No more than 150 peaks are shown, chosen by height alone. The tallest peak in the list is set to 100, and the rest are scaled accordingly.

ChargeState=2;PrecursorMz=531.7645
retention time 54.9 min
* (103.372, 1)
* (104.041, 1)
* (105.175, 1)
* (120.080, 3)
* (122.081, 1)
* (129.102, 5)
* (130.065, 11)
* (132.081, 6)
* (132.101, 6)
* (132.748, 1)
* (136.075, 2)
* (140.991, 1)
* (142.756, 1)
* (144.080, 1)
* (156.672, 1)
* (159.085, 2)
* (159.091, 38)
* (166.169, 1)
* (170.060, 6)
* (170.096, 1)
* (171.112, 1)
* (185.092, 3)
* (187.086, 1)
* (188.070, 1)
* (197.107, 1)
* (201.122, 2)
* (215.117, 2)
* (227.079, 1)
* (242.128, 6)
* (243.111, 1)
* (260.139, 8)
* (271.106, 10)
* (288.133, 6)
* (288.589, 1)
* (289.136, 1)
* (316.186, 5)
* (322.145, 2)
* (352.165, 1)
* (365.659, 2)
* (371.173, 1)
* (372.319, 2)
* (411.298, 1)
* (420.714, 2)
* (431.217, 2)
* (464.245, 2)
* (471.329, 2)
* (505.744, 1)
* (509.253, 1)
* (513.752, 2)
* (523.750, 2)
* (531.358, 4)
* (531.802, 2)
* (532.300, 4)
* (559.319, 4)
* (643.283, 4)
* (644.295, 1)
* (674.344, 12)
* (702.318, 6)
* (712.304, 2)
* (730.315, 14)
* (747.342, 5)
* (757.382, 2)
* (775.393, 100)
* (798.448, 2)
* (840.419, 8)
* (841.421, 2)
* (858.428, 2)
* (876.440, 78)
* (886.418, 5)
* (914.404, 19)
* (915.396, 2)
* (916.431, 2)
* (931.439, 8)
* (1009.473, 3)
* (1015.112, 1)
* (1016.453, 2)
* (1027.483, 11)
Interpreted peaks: 132.101 (y1), 316.186 (y3), 559.319 (y5), 674.344 (y6), 775.393 (y7), 876.440 (y8), 288.133 (b2), 747.342 (b6), 201.122 (y2-H2O), 757.382 (y7-H2O), 858.428 (y8-H2O), 371.173 (b3-H2O), 643.283 (b5-NH3), 322.145 (b5-NH3²⁺), 730.315 (b6-NH3), 365.659 (b6-NH3²⁺), 914.404 (b8-NH3), 260.139 (a2), 185.092 (internal SP), 159.091 (imm(W)), 289.136 (b2 13C)
Candidates, best first:
1) WTTDRSPSL: high
PTMs: none; Molecular formula: C46H71N13O16; Precursor error: +0.3 ppm; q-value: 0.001; Species: Homo sapiens; Precursor neutral mass: 1061.514 Da; Order not fixed by the main ion series: R5-S6, P7-S8

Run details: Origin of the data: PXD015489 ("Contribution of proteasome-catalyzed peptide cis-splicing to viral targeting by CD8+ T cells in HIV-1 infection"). Sample from Homo sapiens. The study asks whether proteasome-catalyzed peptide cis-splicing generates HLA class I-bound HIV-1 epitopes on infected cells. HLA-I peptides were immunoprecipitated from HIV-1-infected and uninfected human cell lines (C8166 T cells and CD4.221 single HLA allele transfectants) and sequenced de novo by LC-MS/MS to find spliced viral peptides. Sample details: strain: CD4.221 HLA-C*03:03 transfectant; material: B cell line cells; treatment: HIV-1 NL4-3 infection; extract: HLA class I-bound peptides (W6/32 immunoprecipitation). The peptides were measured without protease digestion. Mass spectrometer: Orbitrap Fusion Lumos.